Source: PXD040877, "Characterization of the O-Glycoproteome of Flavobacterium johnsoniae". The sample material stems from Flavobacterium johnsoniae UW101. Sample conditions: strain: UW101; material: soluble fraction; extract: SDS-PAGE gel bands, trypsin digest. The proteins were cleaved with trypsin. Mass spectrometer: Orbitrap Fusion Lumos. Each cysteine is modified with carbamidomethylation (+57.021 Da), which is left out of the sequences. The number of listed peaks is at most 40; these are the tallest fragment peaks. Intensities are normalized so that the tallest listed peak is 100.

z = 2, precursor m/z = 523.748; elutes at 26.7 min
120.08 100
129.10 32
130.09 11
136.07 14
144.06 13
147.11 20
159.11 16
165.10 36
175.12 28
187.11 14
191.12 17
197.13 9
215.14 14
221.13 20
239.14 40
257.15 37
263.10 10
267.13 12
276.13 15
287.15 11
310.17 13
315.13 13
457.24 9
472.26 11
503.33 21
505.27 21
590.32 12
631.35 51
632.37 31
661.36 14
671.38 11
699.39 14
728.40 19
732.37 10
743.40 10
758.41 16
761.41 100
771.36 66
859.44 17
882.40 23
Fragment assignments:
y1: 147.11
y2: 310.17
y3: 457.24
y6: 771.36
b2: 276.13
y1-H2O: 129.10
y1-NH3: 130.09
y7-NH3: 882.40
internal-QGE: 315.13
F immonium: 120.08
Y immonium: 136.07
Peptide call: FQGEQFYK
Reliability: 99%
Chemical formula: C50H67N11O14; Monoisotopic mass: 1045.4869 Da; From protein: Aldo/keto reductase (Fjoh_2325, A5FHG7); Position in protein: 242-249; Neutral mass: 1045.481 Da; Residues whose order the peaks leave open: F1-Q2, G3-Q5